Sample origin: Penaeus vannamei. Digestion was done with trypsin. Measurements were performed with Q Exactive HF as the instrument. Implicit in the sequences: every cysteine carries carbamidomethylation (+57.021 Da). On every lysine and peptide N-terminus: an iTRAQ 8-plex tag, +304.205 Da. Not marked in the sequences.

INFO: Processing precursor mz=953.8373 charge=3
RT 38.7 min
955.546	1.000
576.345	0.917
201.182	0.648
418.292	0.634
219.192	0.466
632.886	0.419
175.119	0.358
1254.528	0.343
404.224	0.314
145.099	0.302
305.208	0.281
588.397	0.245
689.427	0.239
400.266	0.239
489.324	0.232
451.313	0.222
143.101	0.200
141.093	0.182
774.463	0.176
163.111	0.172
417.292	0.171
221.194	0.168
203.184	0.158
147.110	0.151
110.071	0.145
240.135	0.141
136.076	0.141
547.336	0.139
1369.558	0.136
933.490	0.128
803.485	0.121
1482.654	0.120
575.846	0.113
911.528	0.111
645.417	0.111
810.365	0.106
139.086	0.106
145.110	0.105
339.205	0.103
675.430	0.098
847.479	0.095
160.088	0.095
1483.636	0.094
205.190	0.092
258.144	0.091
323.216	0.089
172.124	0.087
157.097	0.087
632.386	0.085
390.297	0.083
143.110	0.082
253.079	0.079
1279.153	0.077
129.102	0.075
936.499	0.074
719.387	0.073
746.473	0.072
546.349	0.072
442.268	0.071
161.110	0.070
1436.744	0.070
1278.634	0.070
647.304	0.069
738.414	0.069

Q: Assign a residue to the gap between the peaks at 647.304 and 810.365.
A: It works out to 163.061, which fits tyrosine (Y) (residue mass 163.063).

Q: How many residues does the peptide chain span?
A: Residue count: 20.

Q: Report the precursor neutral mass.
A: 2858.490 Da. Working: subtract the proton mass 1.00728 from the m/z, then multiply by 3.

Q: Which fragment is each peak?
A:
  175.119 y1
  404.224 y3
  647.304 y5
  810.365 y6
  1254.528 y11
  1369.558 y12
  1482.654 y13
  418.292 b1
  547.336 b2
  576.345 b5++
  632.886 b6++
  689.427 b7++
  803.485 b9++
  1279.153 b18++
  390.297 a1
  136.076 imm(Y)

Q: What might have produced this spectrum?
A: LEKGDIIIDGGNSEYQDTQR [99%]

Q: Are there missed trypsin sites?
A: Missed cleavages: 1; C-terminal to K3.

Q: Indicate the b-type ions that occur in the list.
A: b1, b2, b5, b6, b7, b9 and b18.

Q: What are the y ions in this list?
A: y1, y3, y5, y6, y11, y12 and y13.

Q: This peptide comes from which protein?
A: 6-phosphogluconate dehydrogenase, decarboxylating (C7M84_002841, A0A423TPQ2), residues 109 to 128.